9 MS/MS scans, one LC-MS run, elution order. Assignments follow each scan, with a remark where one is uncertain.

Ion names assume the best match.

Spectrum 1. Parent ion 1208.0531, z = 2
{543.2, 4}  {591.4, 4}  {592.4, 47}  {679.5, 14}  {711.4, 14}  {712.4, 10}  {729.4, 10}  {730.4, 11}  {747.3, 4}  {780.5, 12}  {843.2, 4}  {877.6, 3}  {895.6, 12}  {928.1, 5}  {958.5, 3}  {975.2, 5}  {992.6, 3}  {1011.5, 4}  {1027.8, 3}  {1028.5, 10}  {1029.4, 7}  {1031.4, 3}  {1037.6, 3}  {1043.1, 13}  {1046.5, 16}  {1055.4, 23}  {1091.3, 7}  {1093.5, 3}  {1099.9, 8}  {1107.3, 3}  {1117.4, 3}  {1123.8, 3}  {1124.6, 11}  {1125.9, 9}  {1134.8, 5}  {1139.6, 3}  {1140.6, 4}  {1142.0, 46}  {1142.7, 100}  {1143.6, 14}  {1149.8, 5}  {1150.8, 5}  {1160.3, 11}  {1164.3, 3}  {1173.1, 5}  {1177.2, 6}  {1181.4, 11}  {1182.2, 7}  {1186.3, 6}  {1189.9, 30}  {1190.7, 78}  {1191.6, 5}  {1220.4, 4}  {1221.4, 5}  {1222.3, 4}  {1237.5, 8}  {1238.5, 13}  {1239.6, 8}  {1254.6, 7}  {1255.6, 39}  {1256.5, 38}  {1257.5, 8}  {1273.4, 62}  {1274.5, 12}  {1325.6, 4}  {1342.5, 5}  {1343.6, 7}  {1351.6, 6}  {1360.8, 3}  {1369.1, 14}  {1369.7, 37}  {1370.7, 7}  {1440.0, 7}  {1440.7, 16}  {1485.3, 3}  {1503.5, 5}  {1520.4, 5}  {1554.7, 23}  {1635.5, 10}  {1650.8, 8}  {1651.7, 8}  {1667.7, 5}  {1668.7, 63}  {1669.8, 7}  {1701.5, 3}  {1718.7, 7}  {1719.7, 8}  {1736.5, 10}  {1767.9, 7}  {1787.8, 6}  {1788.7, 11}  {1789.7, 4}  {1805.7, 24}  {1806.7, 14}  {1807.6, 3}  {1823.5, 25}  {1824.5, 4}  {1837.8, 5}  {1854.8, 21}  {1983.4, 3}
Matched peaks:
ion	m/z
y5	592.4
y6 +S	679.5
y7 +T	780.5
y8 +D	895.6
y9 +C[Carbamidomethyl]	1055.4
y10 +S	1142.7
y11 +I	1255.6
y12 +N	1369.7
y13 +A	1440.7
y14 +N	1554.7
y15 +N	1668.7
y16 +V	1767.9
y17 +S	1854.8
y17++	928.1
y18++ +E	992.6
y19++ +T	1043.1
y20++ +N	1099.9
b7	747.3
b9 +NN	975.2
b10 +A	1046.5
b11 +N	1160.3
b12 +I	1273.4
b14 +SC[Carbamidomethyl]	1520.4
b15 +D	1635.5
b16 +T	1736.5
b17 +S	1823.5
y8-H2O	877.6
y10-H2O	1124.6
y11-H2O	1237.5
y11-NH3	1238.5
y12-H2O	1351.6
y15-H2O	1650.8
y17-NH3	1837.8
b5-H2O	543.2
b7-H2O	729.4
b7-NH3	730.4
b8-H2O	843.2
b9-NH3	958.5
b10-H2O	1028.5
b13-H2O	1342.5
b13-NH3	1343.6
b14-NH3	1503.5
b16-H2O	1718.7
b17-H2O	1805.7
y10 isotope	1143.6
y11-NH3 isotope	1239.6
y11 isotope	1256.5
b12 isotope	1274.5
y12 isotope	1370.7
y15 isotope	1669.8
b17 isotope	1824.5
Candidates:
1. DTNTESVNNANISC[Carbamidomethyl]DTSPLQTK[Label:13C(6)] (high)
From protein: tRNA (guanosine(18)-2'-O)-methyltransferase (TRM3, Q07527)
Protein positions: 1241-1262
Measured neutral mass: 2414.092 Da
Order not fixed by the main ion series: D1-T2, P18-K22

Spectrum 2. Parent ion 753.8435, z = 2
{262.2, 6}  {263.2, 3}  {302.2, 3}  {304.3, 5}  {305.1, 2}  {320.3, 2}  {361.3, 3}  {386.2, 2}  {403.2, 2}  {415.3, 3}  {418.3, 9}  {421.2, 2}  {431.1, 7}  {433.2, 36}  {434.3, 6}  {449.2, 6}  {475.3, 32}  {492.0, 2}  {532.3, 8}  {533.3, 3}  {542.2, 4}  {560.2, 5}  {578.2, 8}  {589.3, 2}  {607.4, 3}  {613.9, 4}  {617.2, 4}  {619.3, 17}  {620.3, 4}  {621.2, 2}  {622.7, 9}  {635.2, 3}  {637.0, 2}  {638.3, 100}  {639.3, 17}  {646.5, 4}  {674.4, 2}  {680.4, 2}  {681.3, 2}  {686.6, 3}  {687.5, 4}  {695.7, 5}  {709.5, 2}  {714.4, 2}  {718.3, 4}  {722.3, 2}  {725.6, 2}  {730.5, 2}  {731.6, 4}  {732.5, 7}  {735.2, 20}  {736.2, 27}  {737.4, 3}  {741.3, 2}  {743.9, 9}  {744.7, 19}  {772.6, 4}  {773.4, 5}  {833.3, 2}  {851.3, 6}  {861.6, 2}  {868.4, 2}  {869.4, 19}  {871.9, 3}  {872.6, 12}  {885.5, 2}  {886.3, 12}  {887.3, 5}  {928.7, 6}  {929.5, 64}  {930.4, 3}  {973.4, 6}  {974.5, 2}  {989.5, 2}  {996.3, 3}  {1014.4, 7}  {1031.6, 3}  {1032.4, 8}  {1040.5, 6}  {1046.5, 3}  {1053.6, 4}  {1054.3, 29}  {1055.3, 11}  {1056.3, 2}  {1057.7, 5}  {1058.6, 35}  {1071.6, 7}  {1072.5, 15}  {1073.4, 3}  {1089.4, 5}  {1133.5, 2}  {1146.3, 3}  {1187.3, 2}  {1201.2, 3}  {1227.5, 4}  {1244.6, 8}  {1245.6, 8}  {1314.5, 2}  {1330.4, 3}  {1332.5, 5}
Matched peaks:
ion	m/z
y8	872.6
y9 +G	929.5
y10 +E	1058.6
y12 +GE	1244.6
y12++	622.7
b3 +FDG	320.3
b4 +E	449.2
b5 +E	578.2
b6 +G	635.2
y10-H2O	1040.5
b3-H2O	302.2
b4-H2O	431.1
b5-H2O	560.2
b6-H2O	617.2
a4	421.2
a6	607.4
parent-H2O++	744.7
y9 isotope	930.4
y12 isotope	1245.6
Candidates:
1. FDGEEGLDYGGVSR[Label:13C(6)] (medium)
Measured neutral mass: 1505.672 Da

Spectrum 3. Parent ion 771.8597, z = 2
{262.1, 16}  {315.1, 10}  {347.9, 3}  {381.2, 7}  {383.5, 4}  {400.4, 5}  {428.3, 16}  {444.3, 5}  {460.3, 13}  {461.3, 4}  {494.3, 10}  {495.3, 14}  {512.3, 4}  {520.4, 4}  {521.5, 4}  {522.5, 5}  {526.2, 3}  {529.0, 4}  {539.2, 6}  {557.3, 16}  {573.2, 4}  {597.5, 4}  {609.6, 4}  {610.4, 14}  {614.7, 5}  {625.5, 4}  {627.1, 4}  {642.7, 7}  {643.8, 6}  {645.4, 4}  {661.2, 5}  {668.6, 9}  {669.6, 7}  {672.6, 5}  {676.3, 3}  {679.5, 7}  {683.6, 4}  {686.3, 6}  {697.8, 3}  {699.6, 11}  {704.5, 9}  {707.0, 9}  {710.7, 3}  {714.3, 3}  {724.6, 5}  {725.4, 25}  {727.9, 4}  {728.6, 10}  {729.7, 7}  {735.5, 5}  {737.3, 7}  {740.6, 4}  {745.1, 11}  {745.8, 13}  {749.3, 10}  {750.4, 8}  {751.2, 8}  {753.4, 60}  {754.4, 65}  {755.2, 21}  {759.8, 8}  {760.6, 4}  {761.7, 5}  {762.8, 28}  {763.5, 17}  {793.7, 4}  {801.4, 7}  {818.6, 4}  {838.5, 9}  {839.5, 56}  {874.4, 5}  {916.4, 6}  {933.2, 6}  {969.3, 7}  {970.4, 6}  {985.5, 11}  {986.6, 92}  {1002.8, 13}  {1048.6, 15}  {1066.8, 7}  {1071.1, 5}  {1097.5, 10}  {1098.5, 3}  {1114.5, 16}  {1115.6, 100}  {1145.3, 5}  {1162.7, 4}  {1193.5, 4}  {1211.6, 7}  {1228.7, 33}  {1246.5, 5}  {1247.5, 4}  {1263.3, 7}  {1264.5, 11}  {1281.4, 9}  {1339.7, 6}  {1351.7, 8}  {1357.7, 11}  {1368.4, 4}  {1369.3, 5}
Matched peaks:
ion	m/z
y3 +LSR[Label:13C(6)]	381.2
y4 +N	495.3
y5 +D	610.4
y6 +D	725.4
y7 +N	839.5
y8 +F	986.6
y9 +E	1115.6
y10 +I	1228.7
y11 +E	1357.7
b3 +GQE	315.1
b4 +I	428.3
b5 +E	557.3
b6 +F	704.5
b9 +NDD	1048.6
y9-H2O	1097.5
y10-NH3	1211.6
y11-H2O	1339.7
b5-H2O	539.2
b7-NH3	801.4
b8-NH3	916.4
a6	676.3
parent-H2O++	762.8
Candidates:
1. GQEIEFNDDNLSR[Label:13C(6)] (high)
From protein: EKC/KEOPS complex subunit CGI121 (CGI121, Q03705)
Protein positions: 131-143
Measured neutral mass: 1541.705 Da
Order not fixed by the main ion series: G1-Q2, L11-R13

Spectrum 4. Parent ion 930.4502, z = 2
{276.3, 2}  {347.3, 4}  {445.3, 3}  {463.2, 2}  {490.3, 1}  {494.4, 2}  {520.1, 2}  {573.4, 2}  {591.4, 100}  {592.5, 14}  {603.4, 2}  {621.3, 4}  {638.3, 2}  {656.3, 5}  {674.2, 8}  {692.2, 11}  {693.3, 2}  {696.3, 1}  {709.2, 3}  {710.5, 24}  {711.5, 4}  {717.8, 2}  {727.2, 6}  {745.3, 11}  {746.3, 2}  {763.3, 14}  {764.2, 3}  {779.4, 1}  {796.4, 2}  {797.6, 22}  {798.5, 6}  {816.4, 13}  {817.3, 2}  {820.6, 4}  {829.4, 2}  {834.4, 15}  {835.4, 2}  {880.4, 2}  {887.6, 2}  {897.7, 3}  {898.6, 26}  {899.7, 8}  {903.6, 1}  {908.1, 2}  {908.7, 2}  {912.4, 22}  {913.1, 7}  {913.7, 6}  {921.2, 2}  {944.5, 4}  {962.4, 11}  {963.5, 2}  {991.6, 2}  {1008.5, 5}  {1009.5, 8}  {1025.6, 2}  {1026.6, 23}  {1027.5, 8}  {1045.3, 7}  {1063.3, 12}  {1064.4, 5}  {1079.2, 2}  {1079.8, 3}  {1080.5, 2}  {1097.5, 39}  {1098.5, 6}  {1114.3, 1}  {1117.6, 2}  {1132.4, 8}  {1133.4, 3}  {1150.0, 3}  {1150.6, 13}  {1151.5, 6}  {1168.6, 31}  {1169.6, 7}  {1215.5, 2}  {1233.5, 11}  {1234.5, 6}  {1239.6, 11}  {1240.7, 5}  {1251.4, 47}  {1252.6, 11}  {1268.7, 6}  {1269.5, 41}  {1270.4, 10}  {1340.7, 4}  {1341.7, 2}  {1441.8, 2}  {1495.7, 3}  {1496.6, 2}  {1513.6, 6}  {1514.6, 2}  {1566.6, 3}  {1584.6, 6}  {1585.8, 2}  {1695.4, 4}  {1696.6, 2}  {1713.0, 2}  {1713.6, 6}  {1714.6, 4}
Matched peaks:
ion	m/z
y6	710.5
y7 +S	797.6
y8 +T	898.6
y9 +Q	1026.6
y10 +A	1097.5
y11 +A	1168.6
y12 +A	1239.6
y13 +T	1340.7
y14 +T	1441.8
b6	621.3
b7 +A	692.2
b8 +A	763.3
b9 +A	834.4
b10 +Q	962.4
b11 +T	1063.3
y9-H2O	1008.5
y9-NH3	1009.5
y10-NH3	1080.5
b7-H2O	674.2
b8-H2O	745.3
b9-H2O	816.4
b10-H2O	944.5
b11-H2O	1045.3
b12-H2O	1132.4
b12 or y11-H2O	1150.6
y6 isotope	711.5
b8-H2O isotope	746.3
b8 isotope	764.2
y7 isotope	798.5
b9-H2O isotope	817.3
b9 isotope	835.4
y8 isotope	899.7
b10 isotope	963.5
y9 isotope	1027.5
b11 isotope	1064.4
y10 isotope	1098.5
y11 isotope	1169.6
y12 isotope	1240.7
y13 isotope	1341.7
Candidates:
1. SDTDTTAAAQTSLPFAEK[Label:13C(6)] (fairly high)
From protein: Epsin-5 (ENT5, Q03769)
Protein positions: 363-380
Measured neutral mass: 1858.886 Da
Order not fixed by the main ion series: S1-D4, L13-K18

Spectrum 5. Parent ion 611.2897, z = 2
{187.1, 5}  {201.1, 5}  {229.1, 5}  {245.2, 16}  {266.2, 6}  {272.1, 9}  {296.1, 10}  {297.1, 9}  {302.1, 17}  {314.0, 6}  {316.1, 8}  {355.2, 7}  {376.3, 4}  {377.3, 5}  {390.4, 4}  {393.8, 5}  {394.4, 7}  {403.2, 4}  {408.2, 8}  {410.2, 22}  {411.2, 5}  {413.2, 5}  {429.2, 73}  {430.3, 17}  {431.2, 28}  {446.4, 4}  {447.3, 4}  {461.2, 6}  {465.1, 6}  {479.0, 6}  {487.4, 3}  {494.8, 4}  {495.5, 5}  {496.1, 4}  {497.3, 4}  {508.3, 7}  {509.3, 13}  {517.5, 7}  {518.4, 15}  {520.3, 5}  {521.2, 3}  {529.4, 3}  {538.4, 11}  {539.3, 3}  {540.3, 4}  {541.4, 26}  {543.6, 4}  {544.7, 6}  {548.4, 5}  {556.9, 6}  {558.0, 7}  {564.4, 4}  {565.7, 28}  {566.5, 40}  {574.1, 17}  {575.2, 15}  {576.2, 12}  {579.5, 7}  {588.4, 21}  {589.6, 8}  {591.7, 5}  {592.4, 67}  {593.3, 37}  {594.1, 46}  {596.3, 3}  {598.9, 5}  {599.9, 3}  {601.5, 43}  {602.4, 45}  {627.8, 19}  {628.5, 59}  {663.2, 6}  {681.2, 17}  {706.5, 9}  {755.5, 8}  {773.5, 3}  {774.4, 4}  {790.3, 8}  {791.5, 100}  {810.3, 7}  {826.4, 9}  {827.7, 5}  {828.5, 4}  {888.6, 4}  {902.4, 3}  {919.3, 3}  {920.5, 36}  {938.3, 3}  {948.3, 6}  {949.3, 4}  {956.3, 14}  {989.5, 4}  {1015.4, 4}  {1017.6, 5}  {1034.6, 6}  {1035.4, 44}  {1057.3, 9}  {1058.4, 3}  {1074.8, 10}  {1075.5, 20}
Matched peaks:
ion	m/z
y2 +LK[Label:13C(6)]	266.2
y3 +Q	394.4
y4 +F	541.4
y5 +S	628.5
y6 +Y	791.5
y7 +E	920.5
y8 +D	1035.4
y8++	518.4
b2 +DA	187.1
b3 +D	302.1
b4 +E	431.2
b5 +Y	594.1
b6 +S	681.2
b8 +FQ	956.3
y3-H2O	376.3
y3-NH3	377.3
y6-H2O	773.5
y6-NH3	774.4
y7-H2O	902.4
y8-H2O	1017.6
y8-H2O++	509.3
b6-H2O	663.2
b7-H2O	810.3
b8-H2O	938.3
a4	403.2
parent-H2O++	602.4
Candidates:
1. DADEYSFQLK[Label:13C(6)] (high)
From protein: Protein phosphatase 2C homolog 7, mitochondrial (PTC7, P38797)
Protein positions: 246-255
Measured neutral mass: 1220.565 Da
Order not fixed by the main ion series: D1-A2, L9-K10

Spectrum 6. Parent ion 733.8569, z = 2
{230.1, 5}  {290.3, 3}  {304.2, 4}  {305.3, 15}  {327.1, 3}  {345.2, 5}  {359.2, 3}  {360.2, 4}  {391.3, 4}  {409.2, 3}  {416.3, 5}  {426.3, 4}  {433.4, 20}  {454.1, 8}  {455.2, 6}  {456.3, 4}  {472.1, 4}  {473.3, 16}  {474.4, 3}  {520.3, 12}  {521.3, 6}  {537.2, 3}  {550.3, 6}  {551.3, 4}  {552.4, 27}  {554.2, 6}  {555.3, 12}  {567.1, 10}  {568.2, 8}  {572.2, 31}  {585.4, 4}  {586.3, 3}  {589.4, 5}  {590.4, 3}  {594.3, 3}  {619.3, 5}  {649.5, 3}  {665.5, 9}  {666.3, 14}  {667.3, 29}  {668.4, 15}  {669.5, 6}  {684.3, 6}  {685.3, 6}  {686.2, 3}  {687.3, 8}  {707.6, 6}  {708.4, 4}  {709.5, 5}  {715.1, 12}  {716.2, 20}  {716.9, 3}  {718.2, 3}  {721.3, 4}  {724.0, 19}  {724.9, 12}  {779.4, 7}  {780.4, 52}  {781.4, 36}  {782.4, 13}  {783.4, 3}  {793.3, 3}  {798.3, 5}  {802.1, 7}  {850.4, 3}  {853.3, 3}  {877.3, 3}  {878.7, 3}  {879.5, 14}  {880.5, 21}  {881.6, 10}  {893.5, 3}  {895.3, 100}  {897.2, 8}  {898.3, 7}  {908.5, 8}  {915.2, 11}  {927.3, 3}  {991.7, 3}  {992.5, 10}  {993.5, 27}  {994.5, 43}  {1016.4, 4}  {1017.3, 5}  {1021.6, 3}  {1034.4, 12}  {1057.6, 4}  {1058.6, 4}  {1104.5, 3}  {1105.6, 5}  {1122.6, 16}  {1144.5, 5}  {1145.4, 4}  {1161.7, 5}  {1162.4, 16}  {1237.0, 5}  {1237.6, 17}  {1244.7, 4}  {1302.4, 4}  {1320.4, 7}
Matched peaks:
ion	m/z
y5	552.4
y6 +I	665.5
y7 +D	780.4
y8 +D	895.3
y9 +V	994.5
y10 +Q	1122.6
y11 +D	1237.6
y11++	619.3
b2 +ND	230.1
b3 +D	345.2
b4 +Q	473.3
b5 +V	572.2
b6 +D	687.3
b8 +DI	915.2
y10-NH3	1105.6
b3-H2O	327.1
b5-H2O	554.2
b5-NH3	555.3
b4 isotope	474.4
Candidates:
1. NDDQVDDILQSAK[Label:13C(6)] (high)
From protein: 18S rRNA (guanine(1575)-N(7))-methyltransferase (BUD23, P25627)
Protein positions: 162-174
Measured neutral mass: 1465.699 Da
Order not fixed by the main ion series: N1-D2, L9-K13

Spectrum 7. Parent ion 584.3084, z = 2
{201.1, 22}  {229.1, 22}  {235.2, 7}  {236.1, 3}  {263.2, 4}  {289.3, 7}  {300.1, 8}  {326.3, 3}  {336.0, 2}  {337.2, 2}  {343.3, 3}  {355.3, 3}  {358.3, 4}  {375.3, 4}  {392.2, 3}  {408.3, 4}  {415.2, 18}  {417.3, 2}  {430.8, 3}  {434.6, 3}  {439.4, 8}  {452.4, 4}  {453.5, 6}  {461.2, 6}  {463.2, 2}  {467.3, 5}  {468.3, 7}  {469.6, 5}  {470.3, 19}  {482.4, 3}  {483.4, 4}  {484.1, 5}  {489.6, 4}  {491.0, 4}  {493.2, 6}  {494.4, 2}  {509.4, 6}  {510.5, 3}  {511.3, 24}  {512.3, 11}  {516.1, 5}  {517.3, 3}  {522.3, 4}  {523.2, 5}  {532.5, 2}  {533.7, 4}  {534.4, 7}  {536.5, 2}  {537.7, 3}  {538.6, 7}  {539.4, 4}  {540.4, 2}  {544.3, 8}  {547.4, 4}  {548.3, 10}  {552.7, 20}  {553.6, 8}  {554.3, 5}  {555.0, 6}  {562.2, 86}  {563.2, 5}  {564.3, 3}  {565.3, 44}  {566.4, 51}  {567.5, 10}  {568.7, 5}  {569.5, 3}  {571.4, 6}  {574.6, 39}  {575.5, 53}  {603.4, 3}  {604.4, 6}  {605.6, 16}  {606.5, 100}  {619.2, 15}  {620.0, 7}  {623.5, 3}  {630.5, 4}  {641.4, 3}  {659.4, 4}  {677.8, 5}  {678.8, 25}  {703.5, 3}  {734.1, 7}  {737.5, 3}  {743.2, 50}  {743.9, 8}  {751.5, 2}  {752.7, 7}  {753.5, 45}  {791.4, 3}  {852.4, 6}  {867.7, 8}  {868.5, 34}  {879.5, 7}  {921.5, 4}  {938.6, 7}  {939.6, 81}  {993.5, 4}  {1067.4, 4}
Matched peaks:
ion	m/z
y3 +LNR[Label:13C(6)]	408.3
y4 +T	509.4
y5 +P	606.5
y6 +F	753.5
y7 +D	868.5
y8 +A	939.6
y8++	470.3
b2 +DI	229.1
b3 +A	300.1
b4 +D	415.2
b5 +F	562.2
b6 +P	659.4
y8-H2O	921.5
b5-H2O	544.3
b6-H2O	641.4
a2	201.1
parent-H2O++	575.5
b5 isotope	563.2
Candidates:
1. DIADFPTLNR[Label:13C(6)] (high)
From protein: Mitochondrial inner membrane i-AAA protease supercomplex subunit MGR1 (MGR1, P25573)
Protein positions: 115-124
Measured neutral mass: 1166.602 Da
Order not fixed by the main ion series: D1-I2, L8-R10

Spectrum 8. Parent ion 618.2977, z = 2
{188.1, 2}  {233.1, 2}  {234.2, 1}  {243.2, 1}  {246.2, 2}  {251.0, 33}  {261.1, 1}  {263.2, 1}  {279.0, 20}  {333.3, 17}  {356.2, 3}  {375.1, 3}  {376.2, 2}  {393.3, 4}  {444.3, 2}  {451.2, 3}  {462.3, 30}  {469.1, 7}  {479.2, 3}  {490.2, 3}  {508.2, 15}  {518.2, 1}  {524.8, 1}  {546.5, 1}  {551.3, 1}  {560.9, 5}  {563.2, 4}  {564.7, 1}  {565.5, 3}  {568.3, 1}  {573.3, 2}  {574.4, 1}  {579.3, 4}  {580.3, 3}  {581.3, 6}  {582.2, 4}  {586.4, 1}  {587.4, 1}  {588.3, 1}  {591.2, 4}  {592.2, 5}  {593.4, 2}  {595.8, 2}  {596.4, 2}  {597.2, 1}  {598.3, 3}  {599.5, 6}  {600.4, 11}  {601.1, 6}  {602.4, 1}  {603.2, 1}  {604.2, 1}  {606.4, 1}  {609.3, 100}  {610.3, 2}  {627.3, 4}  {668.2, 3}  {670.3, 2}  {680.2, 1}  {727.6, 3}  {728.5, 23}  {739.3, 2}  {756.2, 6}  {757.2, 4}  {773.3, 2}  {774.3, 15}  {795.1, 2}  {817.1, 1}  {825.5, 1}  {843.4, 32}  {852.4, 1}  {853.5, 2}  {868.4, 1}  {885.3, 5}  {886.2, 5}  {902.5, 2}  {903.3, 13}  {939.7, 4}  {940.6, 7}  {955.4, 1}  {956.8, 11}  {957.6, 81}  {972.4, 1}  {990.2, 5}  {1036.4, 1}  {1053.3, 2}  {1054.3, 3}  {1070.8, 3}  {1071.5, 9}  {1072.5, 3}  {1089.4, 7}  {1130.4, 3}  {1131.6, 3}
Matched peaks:
ion	m/z
y6	728.5
y7 +D	843.4
y8 +N	957.6
y9++ +Y	560.9
b2 +DY	279.0
b3 +N	393.3
b4 +D	508.2
y5-NH3	598.3
y8-H2O	939.7
y8-NH3	940.6
b3-H2O	375.1
b4-H2O	490.2
a2	251.0
parent-H2O++	609.3
Candidates:
1. DYNDLFESVK[Label:13C(6)] (low)
Measured neutral mass: 1234.581 Da

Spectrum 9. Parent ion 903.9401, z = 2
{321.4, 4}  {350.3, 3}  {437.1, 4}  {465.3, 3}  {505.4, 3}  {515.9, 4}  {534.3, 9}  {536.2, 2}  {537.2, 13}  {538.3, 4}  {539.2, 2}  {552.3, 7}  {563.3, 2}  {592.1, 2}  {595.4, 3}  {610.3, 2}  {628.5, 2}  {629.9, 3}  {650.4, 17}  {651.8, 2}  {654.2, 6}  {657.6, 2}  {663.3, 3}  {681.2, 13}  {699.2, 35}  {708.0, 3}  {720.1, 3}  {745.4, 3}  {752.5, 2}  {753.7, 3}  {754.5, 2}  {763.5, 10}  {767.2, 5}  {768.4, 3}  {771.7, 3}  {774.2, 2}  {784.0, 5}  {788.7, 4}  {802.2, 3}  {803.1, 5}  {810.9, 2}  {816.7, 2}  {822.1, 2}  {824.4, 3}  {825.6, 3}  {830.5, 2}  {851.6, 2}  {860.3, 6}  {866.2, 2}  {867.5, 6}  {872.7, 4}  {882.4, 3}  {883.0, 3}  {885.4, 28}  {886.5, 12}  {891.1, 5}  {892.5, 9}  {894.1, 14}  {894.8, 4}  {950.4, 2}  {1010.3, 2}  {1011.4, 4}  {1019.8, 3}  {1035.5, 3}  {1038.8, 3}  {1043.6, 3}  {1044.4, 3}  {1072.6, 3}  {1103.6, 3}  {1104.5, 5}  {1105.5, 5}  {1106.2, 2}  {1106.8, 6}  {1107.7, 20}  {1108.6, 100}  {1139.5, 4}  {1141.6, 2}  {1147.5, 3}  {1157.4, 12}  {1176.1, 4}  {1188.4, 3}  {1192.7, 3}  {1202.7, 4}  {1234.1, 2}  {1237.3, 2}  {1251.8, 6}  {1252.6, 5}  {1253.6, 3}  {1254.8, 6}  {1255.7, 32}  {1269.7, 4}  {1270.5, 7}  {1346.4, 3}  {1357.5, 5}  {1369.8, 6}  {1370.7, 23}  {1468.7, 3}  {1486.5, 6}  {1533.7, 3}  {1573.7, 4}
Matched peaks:
ion	m/z
y10	1108.6
y11 +F	1255.7
y12 +D	1370.7
y13 +Y	1533.7
b4	437.1
b5 +D	552.3
b6 +F	699.2
y7-NH3	752.5
b5-H2O	534.3
b6-H2O	681.2
Candidates:
1. SDAYDFPLEIISESSK[Label:13C(6)] (high)
From protein: COPII coat assembly protein SEC16 (SEC16, P48415)
Protein positions: 629-644
Measured neutral mass: 1805.866 Da
Order not fixed by the main ion series: S1-A3, P7-K16

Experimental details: Sample organism: Saccharomyces cerevisiae. The study looks for older proteins that are asymmetrically kept by budding yeast mother cells during division. Cells were synchronized in G1 with alpha-factor mating pheromone, then grown through one cycle while newly made proteins were labelled with a stable isotope amino acid. Mother and daughter cells were then separated and analysed in three datasets, each split into fractions. Experimental condition: material: daughter cells; treatment: alpha-factor synchronization; time: one cell cycle after G1 release; fraction: fraction 1. Proteins were cut into peptides with trypsin. What were the spectra measured on? LTQ Orbitrap. Low-resolution MS/MS; allow 0.5 m/z on fragment masses.